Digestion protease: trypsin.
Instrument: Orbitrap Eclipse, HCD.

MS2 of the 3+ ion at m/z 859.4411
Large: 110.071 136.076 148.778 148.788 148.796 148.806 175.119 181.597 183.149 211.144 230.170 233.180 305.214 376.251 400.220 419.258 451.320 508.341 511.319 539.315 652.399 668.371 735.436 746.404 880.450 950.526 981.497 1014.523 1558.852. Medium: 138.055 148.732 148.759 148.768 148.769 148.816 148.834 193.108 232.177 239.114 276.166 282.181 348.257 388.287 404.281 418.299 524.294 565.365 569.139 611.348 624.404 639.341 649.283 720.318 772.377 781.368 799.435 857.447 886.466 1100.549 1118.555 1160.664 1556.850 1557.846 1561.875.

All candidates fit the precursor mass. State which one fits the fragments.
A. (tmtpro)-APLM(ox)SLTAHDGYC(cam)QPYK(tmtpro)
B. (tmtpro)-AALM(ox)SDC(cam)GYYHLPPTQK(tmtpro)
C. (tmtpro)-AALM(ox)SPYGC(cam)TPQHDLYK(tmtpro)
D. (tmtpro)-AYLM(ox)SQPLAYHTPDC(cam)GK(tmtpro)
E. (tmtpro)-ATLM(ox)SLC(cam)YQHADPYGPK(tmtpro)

Best fit: D
b and y ions that find a matching peak: 2 for A, 2 for B, 2 for C, 12 for D and 2 for E.

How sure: confident
Ions assigned: 110.07 (immonium H), 136.08 (immonium Y), 282.18 (int PLA), 305.21 (whole tag), 348.26 (a1), 376.25 (b1), 451.32 (y1), 508.34 (y2), 511.32 (a2), 539.32 (b2), 624.40 (a3), 652.40 (b3), 668.37 (y3), 735.44 (b4-CH4SO), 799.44 (b4), 880.45 (y5), 886.47 (b5), 950.53 (b6-CH4SO), 981.50 (y6), 1014.52 (b6), 1100.55 (y7-H2O), 1118.56 (y7), 1160.66 (b8-CH4SO)